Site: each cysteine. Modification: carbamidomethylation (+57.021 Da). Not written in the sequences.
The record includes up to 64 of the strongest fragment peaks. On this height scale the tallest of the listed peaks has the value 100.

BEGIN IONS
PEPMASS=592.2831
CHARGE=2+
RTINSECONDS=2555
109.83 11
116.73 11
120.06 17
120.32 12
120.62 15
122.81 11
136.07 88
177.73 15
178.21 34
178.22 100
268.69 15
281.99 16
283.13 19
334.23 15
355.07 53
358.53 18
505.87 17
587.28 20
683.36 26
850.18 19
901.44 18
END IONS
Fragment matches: 120.06 y1, 283.13 y2, 587.28 b4, 901.44 b7, 136.07 imm(Y)
Possible sequences:
1. SK[+114.0429]EQLNSYT [0.90]
PTMs: a diglycine remnant of ubiquitin on K2 | Molecular formula: C49H78N14O20 | Calculated monoisotopic mass: 1182.5517 Da | Mass error: -0.0 ppm | Share of listed intensity explained: 29% | Backbone bonds with an ion: 3 of 8 | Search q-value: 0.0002 | From protein: Isoform 4 of Neuronal membrane glycoprotein M6-b (GPM6B, Q13491-4) | Location: 320-328 | Organism: Homo sapiens | Stretches of unproven order: S1-Q4, L5-S7

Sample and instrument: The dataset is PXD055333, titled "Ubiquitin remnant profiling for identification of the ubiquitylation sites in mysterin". Sample from Homo sapiens. Recorded for this sample: strain: HEK293T; material: cells; genotype: mysterin RZ finger mutant (H4509A) overexpression; extract: K-ε-GG ubiquitin remnant peptide enrichment. Digestion of the proteins employed trypsin. The spectra come from Orbitrap Fusion Lumos, and fragmentation was by HCD.